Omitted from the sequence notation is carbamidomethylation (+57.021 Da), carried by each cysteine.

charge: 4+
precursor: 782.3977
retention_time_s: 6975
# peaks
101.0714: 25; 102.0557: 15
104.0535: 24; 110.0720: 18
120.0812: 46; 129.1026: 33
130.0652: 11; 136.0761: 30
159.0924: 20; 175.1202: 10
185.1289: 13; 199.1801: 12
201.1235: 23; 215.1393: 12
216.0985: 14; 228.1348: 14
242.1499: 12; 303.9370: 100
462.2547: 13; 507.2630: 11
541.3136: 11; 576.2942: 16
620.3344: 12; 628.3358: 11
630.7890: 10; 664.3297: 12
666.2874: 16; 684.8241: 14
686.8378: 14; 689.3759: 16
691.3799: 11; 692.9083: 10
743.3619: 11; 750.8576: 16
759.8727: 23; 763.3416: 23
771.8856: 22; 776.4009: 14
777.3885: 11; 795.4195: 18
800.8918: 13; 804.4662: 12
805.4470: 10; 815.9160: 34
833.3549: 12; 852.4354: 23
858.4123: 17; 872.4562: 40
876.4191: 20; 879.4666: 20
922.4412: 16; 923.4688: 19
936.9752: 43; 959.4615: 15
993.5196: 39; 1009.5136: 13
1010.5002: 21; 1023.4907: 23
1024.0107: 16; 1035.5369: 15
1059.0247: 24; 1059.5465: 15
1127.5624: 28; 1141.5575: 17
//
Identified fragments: y1 +R at 175.1202 | y4 +MVG at 462.2547 | y7 +DAD at 763.3416 | y8 +I at 876.4191 | y14(2+) at 815.9160 | y15(2+) +I at 872.4562 | y16(2+) +E at 936.9752 | y17(2+) +L at 993.5196 | y18(2+) +M at 1059.0247 | b7 at 795.4195 | b9 +SQ at 1010.5002 | b10 +M at 1141.5575 | y8-18 at 858.4123 | y12-17(2+) at 686.8378 | y13-17(2+) at 750.8576 | b6-18 at 664.3297 | immonium Q at 101.0714 | immonium E at 102.0557 | immonium M at 104.0535 | immonium H at 110.0720
Hits:
1. LHAVCTLSQMLEILQQQEKIDADMVGR [90%]
PTMs: only the fixed ones; Error: -1.7 ppm; Intensity explained: 35%; Cleavages seen: 10 of 26; Taxon: Mus musculus; Precursor neutral mass: 3125.562 Da
Probable co-eluting peptide: DRSSGYPLTIEGFAYLWSGAR [z=3] - b6 at 666.2874 | y6 at 689.3759 | y7 at 852.4354 | y8 at 923.4688 | y10 at 1127.5624

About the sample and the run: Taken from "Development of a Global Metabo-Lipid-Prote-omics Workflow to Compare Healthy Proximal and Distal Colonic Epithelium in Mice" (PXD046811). Taxonomy: Mus musculus. The sample: genotype: wild type; health: healthy. Digest: trypsin. The instrument in this experiment was Q Exactive HF-X; ions were fragmented by HCD.